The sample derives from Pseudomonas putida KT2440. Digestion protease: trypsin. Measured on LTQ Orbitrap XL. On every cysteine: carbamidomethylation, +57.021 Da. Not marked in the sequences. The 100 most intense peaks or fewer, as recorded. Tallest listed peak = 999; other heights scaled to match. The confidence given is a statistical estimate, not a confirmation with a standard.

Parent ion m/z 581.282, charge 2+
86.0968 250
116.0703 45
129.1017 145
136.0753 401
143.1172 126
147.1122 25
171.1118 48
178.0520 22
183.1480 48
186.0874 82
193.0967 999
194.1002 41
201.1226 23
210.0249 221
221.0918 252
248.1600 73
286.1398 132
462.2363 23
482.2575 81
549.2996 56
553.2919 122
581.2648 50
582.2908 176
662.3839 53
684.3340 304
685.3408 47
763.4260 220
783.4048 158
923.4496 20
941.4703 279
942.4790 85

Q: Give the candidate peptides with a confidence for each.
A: GYGTVMASFTK
Conf.: 0.99

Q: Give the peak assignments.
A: 147.1122: y1+ +K, 248.1600: y2+ +T, 482.2575: y4+ +SF, 553.2919: y5+ +A, 684.3340: y6+ +M, 783.4048: y7+ +V, 941.4703: y9+ +GT, 221.0918: b2+ +GY, 129.1017: y1-H2O+, 923.4496: y9-H2O+, 462.2363: y9-H2O++, 193.0967: a2+, 201.1226: int(TV), 136.0753: Y immonium, 194.1002: a2+ isotope, 685.3408: y6+ isotope, 942.4790: y9+ isotope

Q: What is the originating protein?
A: Dipeptidase (PP_0203, Q88RC9), residues 277 to 287.